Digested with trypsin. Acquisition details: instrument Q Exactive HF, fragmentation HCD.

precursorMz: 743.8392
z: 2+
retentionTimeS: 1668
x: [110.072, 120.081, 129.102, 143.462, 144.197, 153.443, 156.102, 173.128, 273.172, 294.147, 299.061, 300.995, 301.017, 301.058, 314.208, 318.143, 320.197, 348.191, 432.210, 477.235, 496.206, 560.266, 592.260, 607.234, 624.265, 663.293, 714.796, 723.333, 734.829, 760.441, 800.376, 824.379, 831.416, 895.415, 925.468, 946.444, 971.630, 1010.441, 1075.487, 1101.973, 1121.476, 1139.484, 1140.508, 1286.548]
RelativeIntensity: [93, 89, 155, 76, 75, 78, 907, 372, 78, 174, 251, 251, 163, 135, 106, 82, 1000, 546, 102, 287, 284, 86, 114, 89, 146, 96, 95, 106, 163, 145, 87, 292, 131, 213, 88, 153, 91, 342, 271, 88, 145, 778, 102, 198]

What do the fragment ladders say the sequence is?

A precursor at m/z 743.8392 with charge 2+ means a neutral mass of 1485.664 Da.

y series, read from the C-terminus, beginning at water plus a proton (19.018):
y2 294.147: +275.129 = possibly F + Q, or K + M(+15.99) (order not shown)
y4 496.206: +202.059 = possibly A + M, or C + V, or D + S (order not shown)
y5 624.265: +128.059 = Q
y6 723.333: +99.068 = V
y7 824.379: +101.046 = T
y8 895.415: +71.036 = A
y9 1010.441: +115.026 = D
y10 1139.484: +129.043 = E
y11 1286.548: +147.064 = F
Delta mass, final y ion to intact peptide (MH+): 200.12 = possibly L/I + S, or T + V (order not shown)

b series from the N-terminal end, starting value H+ (1.007):
b ion 348.191: +347.184 = residues left unassigned
b ion 477.235: +129.044 = E
b ion 592.260: +115.025 = D
b ion 663.293: +71.033 = A

Together the steps give [200.12 Da]FEDATVQ[202.059 Da][275.129 Da], with each open stretch written as its mass.

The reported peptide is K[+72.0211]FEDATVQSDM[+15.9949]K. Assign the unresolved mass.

K[+72.0211] weighs 200.116, for the gap of 200.12.
SD weighs 202.059, for the gap of 202.059.
M[+15.9949]K weighs 275.130, for the gap of 275.129.
Calculated mass 1485.666 Da; observed 1485.664 Da.

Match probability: 90%
Marked peaks:
ion	m/z
y(2)	294.15
y(4)	496.21
y(5)	624.27
y(6)	723.33
y(7)	824.38
y(8)	895.42
y(9)	1010.44
y(10)	1139.48
y(11)	1286.55
b(2)	348.19
b(3)	477.24
b(4)	592.26
b(5)	663.29
b(7)^2	432.21
y(1)-18	129.10
y(5)-64	560.27
y(5)-17	607.23
y(8)-64	831.42
y(9)-64	946.44
y(10)-64	1075.49
y(10)-18	1121.48
a(1)	173.13
a(2)	320.20
prec-18^2	734.83
imm. F	120.08